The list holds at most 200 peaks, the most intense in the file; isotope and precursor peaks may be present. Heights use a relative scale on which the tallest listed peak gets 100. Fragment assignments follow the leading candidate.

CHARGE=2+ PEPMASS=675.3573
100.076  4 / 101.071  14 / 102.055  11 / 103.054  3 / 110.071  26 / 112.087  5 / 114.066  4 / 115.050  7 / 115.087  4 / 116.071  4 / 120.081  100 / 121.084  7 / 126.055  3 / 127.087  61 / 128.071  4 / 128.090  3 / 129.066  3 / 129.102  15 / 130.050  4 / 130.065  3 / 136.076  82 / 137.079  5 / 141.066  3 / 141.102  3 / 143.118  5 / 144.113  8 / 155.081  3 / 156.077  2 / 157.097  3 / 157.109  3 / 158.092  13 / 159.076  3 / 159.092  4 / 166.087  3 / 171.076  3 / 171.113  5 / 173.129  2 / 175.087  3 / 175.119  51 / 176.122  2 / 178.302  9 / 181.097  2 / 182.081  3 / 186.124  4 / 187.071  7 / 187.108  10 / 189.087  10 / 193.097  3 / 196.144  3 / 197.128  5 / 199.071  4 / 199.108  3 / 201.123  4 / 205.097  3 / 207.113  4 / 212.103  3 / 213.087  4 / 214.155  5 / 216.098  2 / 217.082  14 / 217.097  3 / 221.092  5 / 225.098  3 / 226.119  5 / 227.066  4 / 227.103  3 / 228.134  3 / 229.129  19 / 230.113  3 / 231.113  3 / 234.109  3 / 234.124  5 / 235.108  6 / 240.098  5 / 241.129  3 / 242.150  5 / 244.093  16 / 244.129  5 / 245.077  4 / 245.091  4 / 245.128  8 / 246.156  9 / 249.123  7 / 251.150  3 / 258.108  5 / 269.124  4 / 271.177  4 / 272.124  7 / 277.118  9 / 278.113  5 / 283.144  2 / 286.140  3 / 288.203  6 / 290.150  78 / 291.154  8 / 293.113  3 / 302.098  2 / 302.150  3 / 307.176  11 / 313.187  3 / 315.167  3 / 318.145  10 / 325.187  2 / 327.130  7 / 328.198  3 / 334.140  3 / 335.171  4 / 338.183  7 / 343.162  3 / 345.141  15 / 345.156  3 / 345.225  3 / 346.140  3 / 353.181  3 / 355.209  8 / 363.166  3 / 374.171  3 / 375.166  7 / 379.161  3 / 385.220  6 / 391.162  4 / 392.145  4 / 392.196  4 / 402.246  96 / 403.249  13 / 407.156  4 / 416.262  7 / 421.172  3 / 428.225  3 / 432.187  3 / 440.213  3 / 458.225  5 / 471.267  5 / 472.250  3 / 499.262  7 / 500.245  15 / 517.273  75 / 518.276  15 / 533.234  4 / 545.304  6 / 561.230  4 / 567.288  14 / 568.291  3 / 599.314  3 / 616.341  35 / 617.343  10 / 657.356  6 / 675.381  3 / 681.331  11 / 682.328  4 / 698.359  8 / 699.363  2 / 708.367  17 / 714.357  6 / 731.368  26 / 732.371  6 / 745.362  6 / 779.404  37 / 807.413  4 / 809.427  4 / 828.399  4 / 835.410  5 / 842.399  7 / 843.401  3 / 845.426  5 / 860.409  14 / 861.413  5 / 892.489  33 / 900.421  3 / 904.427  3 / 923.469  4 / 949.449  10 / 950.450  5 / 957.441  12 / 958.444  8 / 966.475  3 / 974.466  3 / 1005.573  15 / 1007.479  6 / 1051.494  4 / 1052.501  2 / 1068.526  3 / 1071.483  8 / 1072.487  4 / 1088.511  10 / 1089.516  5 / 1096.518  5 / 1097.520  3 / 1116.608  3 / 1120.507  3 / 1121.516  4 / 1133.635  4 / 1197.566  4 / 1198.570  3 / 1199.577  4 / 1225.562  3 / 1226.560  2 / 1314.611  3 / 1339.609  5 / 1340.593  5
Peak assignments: 101.071 imm Q, 102.055 imm E, 112.087 imm R-NH3, 136.076 imm Y, 137.079 imm Y 13C, 157.109 y1-H2O, 158.092 y1-NH3, 175.119 y1, 176.122 y1 13C, 189.087 a2, 199.071 b2-H2O, 217.082 b2, 271.177 y2-NH3, 288.203 y2, 327.130 b3-H2O, 345.141 b3, 416.262 y3, 421.172 YEQ internal, 440.213 b4-H2O, 458.225 b4, 545.304 y4, 708.367 y5, 779.404 y6, 892.489 y7, 1005.573 y8, 1116.608 y9-NH3, 1133.635 y9
Peptide matches:
- SEQLLAYEQLR (high, 99%)
Elemental formula: C59H96N16O20
Monoisotopic mass: 1348.6987 Da
Cleavages seen: 9 of 10
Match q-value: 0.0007
From protein: Uncharacterized protein (O3P69_020169, A0AAW0TK34)
Species: Scylla paramamosain
Order taken from the database: S1-E2

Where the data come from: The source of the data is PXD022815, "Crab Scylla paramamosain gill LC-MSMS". Taxon: Scylla paramamosain. Label-free proteomics of mud crab gills to study responses to low (5 ppt) and high (33 ppt) salinity compared with 25 ppt control, after 6 hours and 10 days of exposure. Three individuals per group were sampled. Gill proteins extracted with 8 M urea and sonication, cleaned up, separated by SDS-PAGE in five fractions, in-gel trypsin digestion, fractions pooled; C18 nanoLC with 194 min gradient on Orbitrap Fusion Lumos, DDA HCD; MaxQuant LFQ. Digestion: trypsin. MS2 spectra: HCD, acquired on Orbitrap Fusion Lumos.